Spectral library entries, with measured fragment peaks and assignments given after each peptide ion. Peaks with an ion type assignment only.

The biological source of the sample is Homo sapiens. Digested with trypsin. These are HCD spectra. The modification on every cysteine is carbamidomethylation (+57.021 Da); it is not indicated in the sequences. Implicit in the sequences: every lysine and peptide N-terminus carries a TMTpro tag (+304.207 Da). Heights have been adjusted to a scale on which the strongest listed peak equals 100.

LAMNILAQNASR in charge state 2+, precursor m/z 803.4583
158.092 16 y1-NH3
175.119 46 y1
245.125 12 y2-NH3
305.215 34 intact tag
333.188 12 y3
390.305 42 a1
418.300 70 b1
430.207 27 y4-NH3
489.338 46 b2
575.288 13 y5
620.380 22 b3
646.326 28 y6
734.421 78 b4
759.410 32 y7
794.946 16 p-NH3++
847.505 61 b5
872.492 24 y8
960.588 31 b6
969.513 13 y9-NH3
986.536 35 y9
1031.625 15 b7
1117.577 43 y10
1188.614 100 y11
Probability: 99%

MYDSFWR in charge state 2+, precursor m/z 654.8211
112.087 5 imm. R-NH3
120.081 22 imm. F
158.092 15 y1-NH3
159.091 48 imm. W
175.119 53 y1
305.215 6 intact tag
344.171 24 y2-NH3
361.199 8 y2
366.129 5 YDS internal
436.255 13 b1
508.266 4 y3
577.286 6 y4-H2O
595.297 100 y4
599.317 6 b2
714.344 25 b3
783.364 6 b4-H2O
801.376 20 b4
873.386 6 y6
920.449 10 a5
930.437 4 b5-H2O
948.443 11 b5
Probability: 99%

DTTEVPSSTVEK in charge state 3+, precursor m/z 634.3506
157.097 12 PS-CO internal
167.081 6 PS-H2O internal
173.128 5 TV-CO internal
185.092 15 PS internal
201.123 3 TV internal
254.113 10 PSS-H2O internal
272.124 3 PSS internal
305.215 5 intact tag
373.171 3 PSST internal
420.242 8 b1
451.320 30 y1
521.289 6 b2
526.300 3 y7++
562.352 9 y2-H2O
580.362 58 y2
604.326 10 b3-H2O
622.336 13 b3
679.430 18 y3
723.384 13 a4
733.368 6 b4-H2O
751.378 100 b4
780.478 8 y4
822.452 13 a5
850.445 68 b5
867.510 6 y5
954.542 7 y6
1051.595 6 y7
1204.596 2 b9-H2O
Probability: 99%

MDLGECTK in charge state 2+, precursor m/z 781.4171
305.216 49 intact tag
408.264 15 a1
436.256 29 b1
451.322 74 y1
551.284 100 b2
552.370 26 y2
664.368 29 b3
712.400 36 y3
721.390 17 b4
822.439 10 a5
841.443 16 y4
850.431 37 b5
898.464 40 y5
1010.459 17 b6
1111.516 17 b7
1126.577 20 y7
Probability: 99%

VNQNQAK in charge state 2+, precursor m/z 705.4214
243.109 12 NQ internal
305.215 63 intact tag
376.289 65 a1
404.283 100 b1
451.321 80 y1
518.327 50 b2
522.357 63 y2
618.384 20 a3
633.388 16 y3-NH3
646.383 38 b3
650.415 32 y3
696.908 37 p-NH3++
760.428 45 b4
764.459 41 y4
860.490 16 a5
875.496 13 y5-NH3
888.486 57 b5
892.514 18 y5
959.522 41 b6
989.530 14 y6-NH3
1006.558 57 y6
Probability: 99%

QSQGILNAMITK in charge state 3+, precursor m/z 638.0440
158.092 6 QG-CO internal
186.087 11 QG internal
228.134 16 LN internal
299.171 15 QGI internal
305.215 8 intact tag
317.128 5 NAM internal
433.274 19 b1
451.321 44 y1
520.306 9 b2
552.368 100 y2
648.364 21 b3
665.452 44 y3
688.361 5 b4-NH3
705.386 100 b4
790.474 17 a5
796.493 20 y4
801.443 6 b5-NH3
818.470 73 b5
867.530 7 y5
931.555 19 b6
981.573 5 y6
1045.595 9 b7
1116.634 10 b8
Probability: 99%